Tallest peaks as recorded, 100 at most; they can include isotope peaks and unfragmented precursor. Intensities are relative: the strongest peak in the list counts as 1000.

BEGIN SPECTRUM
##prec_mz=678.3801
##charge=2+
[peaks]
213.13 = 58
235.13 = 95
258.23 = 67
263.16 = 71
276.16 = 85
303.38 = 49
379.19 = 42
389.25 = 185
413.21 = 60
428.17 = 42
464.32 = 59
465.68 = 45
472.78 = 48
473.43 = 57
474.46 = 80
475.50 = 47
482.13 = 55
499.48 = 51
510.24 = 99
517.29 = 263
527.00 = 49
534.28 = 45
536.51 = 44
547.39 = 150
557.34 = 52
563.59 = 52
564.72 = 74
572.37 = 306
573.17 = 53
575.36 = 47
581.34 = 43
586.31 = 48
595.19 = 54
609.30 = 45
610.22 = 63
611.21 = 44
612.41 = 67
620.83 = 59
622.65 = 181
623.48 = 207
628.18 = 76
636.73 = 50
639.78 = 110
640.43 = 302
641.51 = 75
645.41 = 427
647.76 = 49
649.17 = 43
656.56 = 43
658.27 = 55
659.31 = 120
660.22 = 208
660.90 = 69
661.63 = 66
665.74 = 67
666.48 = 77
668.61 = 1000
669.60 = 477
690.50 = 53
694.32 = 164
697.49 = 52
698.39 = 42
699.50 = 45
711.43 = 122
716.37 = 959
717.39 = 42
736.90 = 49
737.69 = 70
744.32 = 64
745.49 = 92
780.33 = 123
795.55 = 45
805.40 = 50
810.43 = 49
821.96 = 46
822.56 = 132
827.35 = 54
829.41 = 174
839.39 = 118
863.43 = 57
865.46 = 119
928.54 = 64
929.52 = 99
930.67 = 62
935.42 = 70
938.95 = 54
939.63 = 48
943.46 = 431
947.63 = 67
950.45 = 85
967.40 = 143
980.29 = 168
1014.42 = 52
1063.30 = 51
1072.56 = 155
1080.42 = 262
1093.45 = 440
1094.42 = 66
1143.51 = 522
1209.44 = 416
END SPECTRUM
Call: LVAENIAQQLEK
Posterior probability: 0.99
Other contenders: none
PTMs: none
Elemental formula: C59H102N16O20
Calculated mass: 1354.7456 Da
Precursor error: +0.0 ppm
Order taken from the database: L1-V2
Explained peaks: y6 at 716.37 | y10 at 1143.51 | y8 at 943.46 | y5 at 645.41 | b11 at 1209.44 | y10^2+ at 572.37 | b6 at 640.43 | y4 at 517.29 | b10 at 1080.42 | y3 at 389.25 | y7 at 829.41 | b7-17 at 694.32 | y9 at 1072.56 | b9 at 967.40 | b7 at 711.43 | b8 at 839.39 | b5-17 at 510.24 | b9-17 at 950.45 | y2 at 276.16 | b6 13C at 641.51 | b4 at 413.21 | b2 at 213.13 | y6 13C at 717.39

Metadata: Proteins were cut into peptides with trypsin. Expect fragment mass errors of up to 0.5 m/z.